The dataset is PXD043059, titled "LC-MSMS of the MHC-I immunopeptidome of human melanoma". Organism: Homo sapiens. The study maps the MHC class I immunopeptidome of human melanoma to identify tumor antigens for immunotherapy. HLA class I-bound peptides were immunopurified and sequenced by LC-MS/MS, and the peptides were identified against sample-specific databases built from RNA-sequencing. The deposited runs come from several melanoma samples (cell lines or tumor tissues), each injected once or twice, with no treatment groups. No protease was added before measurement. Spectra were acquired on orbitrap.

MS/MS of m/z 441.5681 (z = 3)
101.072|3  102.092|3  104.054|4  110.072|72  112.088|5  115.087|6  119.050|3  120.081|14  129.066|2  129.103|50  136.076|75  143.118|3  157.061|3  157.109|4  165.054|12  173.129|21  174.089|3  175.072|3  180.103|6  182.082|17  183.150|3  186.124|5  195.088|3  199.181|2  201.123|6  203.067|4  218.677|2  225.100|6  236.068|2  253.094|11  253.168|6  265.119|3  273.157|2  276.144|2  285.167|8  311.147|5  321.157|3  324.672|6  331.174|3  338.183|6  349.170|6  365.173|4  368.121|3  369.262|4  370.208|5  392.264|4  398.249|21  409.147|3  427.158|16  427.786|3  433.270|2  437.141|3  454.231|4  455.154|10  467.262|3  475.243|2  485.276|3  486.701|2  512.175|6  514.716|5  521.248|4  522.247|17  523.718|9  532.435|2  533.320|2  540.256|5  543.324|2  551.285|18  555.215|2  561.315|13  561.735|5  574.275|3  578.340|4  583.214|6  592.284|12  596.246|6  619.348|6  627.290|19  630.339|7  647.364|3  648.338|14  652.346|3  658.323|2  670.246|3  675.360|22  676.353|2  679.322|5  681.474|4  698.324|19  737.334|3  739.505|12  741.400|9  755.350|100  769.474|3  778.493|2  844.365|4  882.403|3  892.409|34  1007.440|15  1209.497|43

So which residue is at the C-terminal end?
Tyrosine (Y)

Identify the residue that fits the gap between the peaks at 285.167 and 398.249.
The spacing of 113.082 matches leucine or isoleucine (L/I), whose residue mass is 113.084.

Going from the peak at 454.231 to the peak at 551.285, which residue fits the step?
With a residue mass of 97.053, proline (P) matches the gap of 97.054.

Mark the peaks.
y1 +Y: 182.08
y4 +SGK: 454.23
y5 +P: 551.29
y5^2+: 276.14
y6 +P: 648.34
y6^2+: 324.67
b2 +RQ: 285.17
b3 +I: 398.25
b4 +Y: 561.32
b5 +N: 675.36
b5^2+: 338.18
a4: 533.32
a5: 647.36
int SGK: 273.16
int PSGK: 370.21
int PPSGK: 467.26
imm. Q: 101.07
imm. R-NH3: 112.09
imm. Y: 136.08

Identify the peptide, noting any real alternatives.
RQIYNPPSGKY
Probability correct: 99%

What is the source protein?
Apoptosis inhibitor 5 (API5, Q9BZZ5), residues 478 to 488.